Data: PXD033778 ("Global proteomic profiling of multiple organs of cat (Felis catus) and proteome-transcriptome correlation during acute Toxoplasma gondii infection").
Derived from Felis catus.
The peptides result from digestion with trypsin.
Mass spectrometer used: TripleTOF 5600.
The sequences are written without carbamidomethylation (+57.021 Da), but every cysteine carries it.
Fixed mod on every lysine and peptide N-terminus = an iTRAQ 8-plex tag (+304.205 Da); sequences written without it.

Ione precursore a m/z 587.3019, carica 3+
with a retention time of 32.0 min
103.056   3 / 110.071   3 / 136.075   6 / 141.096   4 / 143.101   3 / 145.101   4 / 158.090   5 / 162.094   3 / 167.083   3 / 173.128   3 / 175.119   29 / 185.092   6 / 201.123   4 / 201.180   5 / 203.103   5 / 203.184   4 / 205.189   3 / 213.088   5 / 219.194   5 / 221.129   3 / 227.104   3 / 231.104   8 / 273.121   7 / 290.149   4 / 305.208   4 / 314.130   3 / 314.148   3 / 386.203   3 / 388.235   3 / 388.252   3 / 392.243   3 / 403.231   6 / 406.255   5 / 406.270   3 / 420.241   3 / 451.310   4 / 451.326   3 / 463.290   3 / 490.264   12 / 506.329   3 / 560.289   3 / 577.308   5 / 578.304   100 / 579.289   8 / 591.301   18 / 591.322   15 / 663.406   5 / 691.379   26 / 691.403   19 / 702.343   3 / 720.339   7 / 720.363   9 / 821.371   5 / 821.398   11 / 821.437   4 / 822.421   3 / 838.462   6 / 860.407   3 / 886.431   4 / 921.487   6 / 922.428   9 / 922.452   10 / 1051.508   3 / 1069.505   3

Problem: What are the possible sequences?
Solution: TGDIFTTETSIDR
Confidence: 99%

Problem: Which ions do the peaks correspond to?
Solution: {"y1": 175.119, "y2": 290.149, "y3": 403.231, "y4": 490.264, "y5": 591.301, "y6": 720.363, "y7": 821.398, "y8": 922.452, "y9": 1069.505, "b1": 406.255, "b2": 463.290, "b3": 578.304, "b4": 691.403, "b5": 838.462, "y1-NH3": 158.090, "y2-NH3": 273.121, "y3-NH3": 386.203, "y6-H2O": 702.343, "y9-H2O": 1051.508, "b3-H2O": 560.289, "b6-H2O": 921.487, "int. SI-CO": 173.128, "int. TT-H2O": 185.092, "int. SI": 201.123, "int. TT": 203.103}

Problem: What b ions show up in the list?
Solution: b1, b2, b3, b4 and b5.

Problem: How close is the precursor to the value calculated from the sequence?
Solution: Computed m/z 587.3054, giving -5.9 ppm error.

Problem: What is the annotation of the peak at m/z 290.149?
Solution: m/z 290.149 is labelled y2, which refers to the last 2 residues (DR), charge 1+.